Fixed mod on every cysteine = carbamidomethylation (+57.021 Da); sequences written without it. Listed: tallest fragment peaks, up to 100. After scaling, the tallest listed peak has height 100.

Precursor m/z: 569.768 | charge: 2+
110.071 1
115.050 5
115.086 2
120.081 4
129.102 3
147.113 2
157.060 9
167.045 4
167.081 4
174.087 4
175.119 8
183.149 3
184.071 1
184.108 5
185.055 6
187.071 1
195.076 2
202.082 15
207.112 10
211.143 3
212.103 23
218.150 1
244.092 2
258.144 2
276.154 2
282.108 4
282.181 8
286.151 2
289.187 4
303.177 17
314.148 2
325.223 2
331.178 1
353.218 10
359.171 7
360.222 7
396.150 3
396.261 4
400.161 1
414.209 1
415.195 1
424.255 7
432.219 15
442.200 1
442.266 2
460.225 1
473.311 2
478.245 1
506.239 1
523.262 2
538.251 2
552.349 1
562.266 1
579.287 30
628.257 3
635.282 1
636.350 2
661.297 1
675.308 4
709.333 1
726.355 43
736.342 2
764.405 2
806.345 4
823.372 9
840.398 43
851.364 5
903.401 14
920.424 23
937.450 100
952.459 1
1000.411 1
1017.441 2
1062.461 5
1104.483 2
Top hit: SNPNFFEQR (99%)
PTMs: none; Chemical formula: C50H71N15O16; Monoisotopic mass: 1137.5203 Da; Observed mass: 1137.521 Da
Ions assigned:
immonium F: 120.081
a2: 174.087
y1: 175.119
b2-H2O: 184.071
internal-NP-CO: 184.108
b2-NH3: 185.055
b2: 202.082
internal-NP: 212.103
b3-NH3: 282.108
y2-NH3: 286.151
y2: 303.177
internal-PNF: 359.171
b4-NH3: 396.150
y3-H2O: 414.209
y3-NH3: 415.195
y3: 432.219
y7-H2O 2+: 460.225
internal-PNFF: 506.239
y4-NH3: 562.266
y4: 579.287
internal-PNFFE: 635.282
y5-NH3: 709.333
y5: 726.355
y6-NH3: 823.372
y6: 840.398
y7-NH3: 920.424
y7: 937.450

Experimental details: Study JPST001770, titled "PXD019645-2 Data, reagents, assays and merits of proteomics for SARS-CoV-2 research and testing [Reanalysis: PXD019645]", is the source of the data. The protease here was trypsin. Tandem mass spectra were obtained on Orbitrap Fusion Lumos.